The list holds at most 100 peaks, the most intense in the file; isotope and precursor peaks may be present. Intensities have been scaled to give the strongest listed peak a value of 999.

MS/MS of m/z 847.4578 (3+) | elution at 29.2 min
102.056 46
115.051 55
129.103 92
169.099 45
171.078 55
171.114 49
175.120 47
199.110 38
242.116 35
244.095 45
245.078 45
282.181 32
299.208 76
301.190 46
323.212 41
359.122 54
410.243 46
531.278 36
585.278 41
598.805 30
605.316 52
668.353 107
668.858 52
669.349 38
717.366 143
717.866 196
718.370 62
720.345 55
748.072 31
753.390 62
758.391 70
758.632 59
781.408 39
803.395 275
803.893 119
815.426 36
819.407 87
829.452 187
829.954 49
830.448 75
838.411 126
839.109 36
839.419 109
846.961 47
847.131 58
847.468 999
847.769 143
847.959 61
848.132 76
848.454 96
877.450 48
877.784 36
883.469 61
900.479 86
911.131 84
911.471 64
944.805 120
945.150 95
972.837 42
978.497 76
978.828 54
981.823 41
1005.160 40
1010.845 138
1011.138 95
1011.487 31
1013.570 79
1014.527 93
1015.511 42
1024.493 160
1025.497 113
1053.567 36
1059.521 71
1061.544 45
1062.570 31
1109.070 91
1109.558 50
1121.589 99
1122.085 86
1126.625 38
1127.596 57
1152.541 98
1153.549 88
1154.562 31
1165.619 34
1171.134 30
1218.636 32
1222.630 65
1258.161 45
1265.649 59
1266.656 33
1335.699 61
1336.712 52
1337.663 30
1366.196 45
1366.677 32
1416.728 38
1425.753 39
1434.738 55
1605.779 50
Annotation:
ion	m/z
y12	1335.699
y12 2+	668.353
y15 2+ +PPK	829.452
y20 2+	1121.589
y21 2+ +V	1171.134
b3 +KAV	299.208
b8	883.469
y1-H2O	129.103
b3-NH3	282.181
imm E	102.056
y12 2+ isotope	668.858
y15 2+ isotope	829.954
y15 2+ 2nd isotope	830.448
y20 2+ isotope	1122.085
y12 isotope	1336.712
Potential peptides:
1. KAVPTWEAPPKPGPDQFYLLTGK | 0.90
PTMs: none
Precursor error: +1.6 ppm
Cleavages seen: 4 of 22
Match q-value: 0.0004
Species: Acididesulfobacillus acetoxydans
Order taken from the database: K1-A2, P4-A8, P9-K11, P12-K23
Probably mixed in: GGEDPTTTDANLVAGRLDPGNFENKVDMEAVR, 4+, precursor 847.91. Ions: b2 115.051, y1 175.120, b3 244.095, b4 359.122, y7 819.407, y9 1061.544, y11 1337.663, y14 1605.779

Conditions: The analysed material came from Acididesulfobacillus acetoxydans. Experimental condition: strain: DSM 29876; material: cells; medium: anoxic basal medium with glycerol and yeast extract; time: mid-exponential phase; treatment: nitrate as electron acceptor (20 mM nitrate). The peptides result from digestion with trypsin. The peptide ions were fragmented by HCD; the mass spectrometer was Orbitrap Exploris 480.